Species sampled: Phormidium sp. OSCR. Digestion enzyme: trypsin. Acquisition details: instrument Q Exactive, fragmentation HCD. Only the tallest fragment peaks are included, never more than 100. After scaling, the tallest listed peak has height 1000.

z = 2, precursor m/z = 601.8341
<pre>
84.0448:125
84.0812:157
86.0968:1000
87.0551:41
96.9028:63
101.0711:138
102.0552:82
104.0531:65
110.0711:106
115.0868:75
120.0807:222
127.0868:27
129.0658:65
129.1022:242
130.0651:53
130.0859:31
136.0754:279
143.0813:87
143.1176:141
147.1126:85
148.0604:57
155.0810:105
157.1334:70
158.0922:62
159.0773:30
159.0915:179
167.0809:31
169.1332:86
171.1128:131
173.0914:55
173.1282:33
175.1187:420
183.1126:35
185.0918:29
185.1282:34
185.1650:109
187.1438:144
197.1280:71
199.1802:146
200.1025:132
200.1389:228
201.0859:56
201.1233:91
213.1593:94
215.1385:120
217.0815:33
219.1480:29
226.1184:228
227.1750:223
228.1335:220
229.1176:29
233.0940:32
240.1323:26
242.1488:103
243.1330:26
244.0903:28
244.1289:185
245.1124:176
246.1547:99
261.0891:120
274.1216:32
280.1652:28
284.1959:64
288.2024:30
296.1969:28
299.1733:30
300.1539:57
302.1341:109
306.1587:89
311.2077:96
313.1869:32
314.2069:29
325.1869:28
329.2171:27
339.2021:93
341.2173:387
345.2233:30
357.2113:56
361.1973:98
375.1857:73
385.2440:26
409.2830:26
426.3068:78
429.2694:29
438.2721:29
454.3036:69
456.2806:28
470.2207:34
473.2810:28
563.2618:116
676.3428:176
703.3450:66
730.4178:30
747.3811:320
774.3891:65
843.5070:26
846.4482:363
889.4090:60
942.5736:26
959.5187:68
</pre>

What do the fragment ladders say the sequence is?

Precursor m/z = 601.8341, charge = 2+, neutral mass = 1201.654 Da.

Here is the y series, read from the C-terminus and starting from water plus a proton (19.018):
y1 175.1187: +156.1009 = R
y2 306.1587: +131.0400 = M
y4 563.2618: +257.1031 = a gap that could be A + W, or C(+57.02) + P, or E + Q
y5 676.3428: +113.0810 = L/I
y6 747.3811: +71.0383 = A
y7 846.4482: +99.0671 = V
Beyond the last y ion, up to the whole peptide (MH+): 356.21 = an unread stretch

The b series goes from the N-terminus, and its starting value is a proton (1.007):
b2 143.0813: +142.0740 = possibly A + A
b3 244.1289: +101.0476 = T
b4 357.2113: +113.0824 = L/I
b5 456.2806: +99.0693 = V

What the steps support is [gap 142.0740]TLVAL[gap 257.1031]MR; they leave the rest open. L is written for L/I.

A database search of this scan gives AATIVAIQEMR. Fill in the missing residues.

142.0740 = AA (calculated 142.074)
257.1031 = QE (calculated 257.101)
The whole peptide comes to 1201.649 Da, against 1201.654 measured.

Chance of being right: 99%
Annotation: 84.0448 = imm(E-H2O) | 86.0968 = imm(L/I) | 101.0711 = imm(Q) | 102.0552 = imm(E) | 104.0531 = imm(M) | 115.0868 = a2 | 143.0813 = b2 | 158.0922 = y1-NH3 | 175.1187 = y1 | 226.1184 = b3-H2O | 244.1289 = b3 | 284.1959 = internal IVA | 296.1969 = internal TIV-H2O | 306.1587 = y2 | 313.1869 = internal AIQ | 314.2069 = internal TIV | 329.2171 = a4 | 339.2021 = b4-H2O | 357.2113 = b4 | 385.2440 = internal ATIV | 438.2721 = b5-H2O | 456.2806 = b5 | 563.2618 = y4 | 676.3428 = y5 | 747.3811 = y6 | 846.4482 = y7